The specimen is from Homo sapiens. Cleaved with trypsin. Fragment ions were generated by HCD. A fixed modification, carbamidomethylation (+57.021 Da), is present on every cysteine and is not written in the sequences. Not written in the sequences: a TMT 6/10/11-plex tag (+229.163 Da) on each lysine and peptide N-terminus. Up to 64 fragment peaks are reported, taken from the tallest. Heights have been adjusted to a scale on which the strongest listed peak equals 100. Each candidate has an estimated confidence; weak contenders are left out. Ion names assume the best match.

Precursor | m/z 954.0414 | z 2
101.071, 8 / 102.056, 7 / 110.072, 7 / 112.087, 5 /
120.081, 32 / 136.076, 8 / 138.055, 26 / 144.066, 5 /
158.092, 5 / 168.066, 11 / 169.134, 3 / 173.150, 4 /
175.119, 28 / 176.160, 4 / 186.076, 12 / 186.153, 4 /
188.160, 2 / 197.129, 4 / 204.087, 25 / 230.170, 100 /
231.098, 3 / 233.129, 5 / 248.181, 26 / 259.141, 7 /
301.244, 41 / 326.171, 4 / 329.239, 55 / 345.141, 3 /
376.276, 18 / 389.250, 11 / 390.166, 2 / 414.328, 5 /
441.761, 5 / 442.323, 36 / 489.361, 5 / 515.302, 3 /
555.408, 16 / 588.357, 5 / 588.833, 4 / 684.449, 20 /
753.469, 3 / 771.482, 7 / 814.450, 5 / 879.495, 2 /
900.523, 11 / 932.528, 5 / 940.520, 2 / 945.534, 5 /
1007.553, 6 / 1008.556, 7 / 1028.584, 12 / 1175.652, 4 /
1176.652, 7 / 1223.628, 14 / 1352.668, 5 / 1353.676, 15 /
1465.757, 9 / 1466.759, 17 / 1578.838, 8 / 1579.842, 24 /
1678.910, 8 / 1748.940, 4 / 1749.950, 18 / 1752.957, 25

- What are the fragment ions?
  175.119 (y1+) | 389.250 (y3+) | 879.495 (y7+) | 1007.553 (y8+) | 1223.628 (y10+) | 1352.668 (y11+) | 1465.757 (y12+) | 1578.838 (y13+) | 329.239 (b1+) | 442.323 (b2+) | 555.408 (b3+) | 684.449 (b4+) | 771.482 (b5+) | 900.523 (b6+) | 1028.584 (b7+) | 1175.652 (b8+) | 158.092 (y1-NH3+) | 259.141 (y2-NH3+) | 753.469 (b5-H2O+) | 301.244 (a1+) | 414.328 (a2+) | 945.534 (parent-NH3++) | 231.098 (internal TE) | 345.141 (internal SEQ) | 101.071 (immonium Q) | 102.056 (immonium E) | 112.087 (immonium R-NH3) | 120.081 (immonium F) | 230.170 (intact tag) | 1008.556 (y8+ 13C)

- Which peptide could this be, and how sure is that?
  1. VLLESEQFLTELTR [99%]

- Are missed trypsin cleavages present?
  Zero.

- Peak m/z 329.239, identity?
  Peak m/z 329.239 -> b1+: the first residue (V), charge 1+.

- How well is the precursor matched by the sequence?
  Theory gives m/z 954.0380; the error is then +3.6 ppm.